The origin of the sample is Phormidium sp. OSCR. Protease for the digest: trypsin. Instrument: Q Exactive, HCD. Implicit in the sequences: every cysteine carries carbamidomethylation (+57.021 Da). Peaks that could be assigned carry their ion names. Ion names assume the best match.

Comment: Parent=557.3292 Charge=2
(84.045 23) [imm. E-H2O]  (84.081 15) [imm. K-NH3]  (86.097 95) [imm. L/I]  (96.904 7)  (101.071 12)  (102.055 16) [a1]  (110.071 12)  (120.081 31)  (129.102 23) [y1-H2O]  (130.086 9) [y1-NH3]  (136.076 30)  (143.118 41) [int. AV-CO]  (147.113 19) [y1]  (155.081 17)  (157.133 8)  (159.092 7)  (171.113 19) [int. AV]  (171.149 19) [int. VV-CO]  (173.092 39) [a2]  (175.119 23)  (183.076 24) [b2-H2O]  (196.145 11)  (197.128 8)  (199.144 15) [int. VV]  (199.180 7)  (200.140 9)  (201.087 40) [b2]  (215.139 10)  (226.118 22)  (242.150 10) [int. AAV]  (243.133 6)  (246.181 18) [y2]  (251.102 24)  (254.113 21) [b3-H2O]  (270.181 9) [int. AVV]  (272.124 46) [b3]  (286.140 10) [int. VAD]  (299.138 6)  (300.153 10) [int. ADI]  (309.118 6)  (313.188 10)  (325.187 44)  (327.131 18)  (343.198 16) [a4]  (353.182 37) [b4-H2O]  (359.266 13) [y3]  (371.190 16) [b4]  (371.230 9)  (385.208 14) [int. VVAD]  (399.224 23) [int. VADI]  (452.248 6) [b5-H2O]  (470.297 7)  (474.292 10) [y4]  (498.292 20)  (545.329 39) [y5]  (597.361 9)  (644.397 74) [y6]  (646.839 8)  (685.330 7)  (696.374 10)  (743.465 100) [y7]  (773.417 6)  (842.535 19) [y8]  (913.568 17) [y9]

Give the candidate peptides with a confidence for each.
EAAVVVADIVK
Confidence in the match: 0.99

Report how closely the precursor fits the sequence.
Calculated m/z 557.3293 implies an error of -0.2 ppm.

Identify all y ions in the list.
y1, y2, y3, y4, y5, y6, y7, y8 and y9.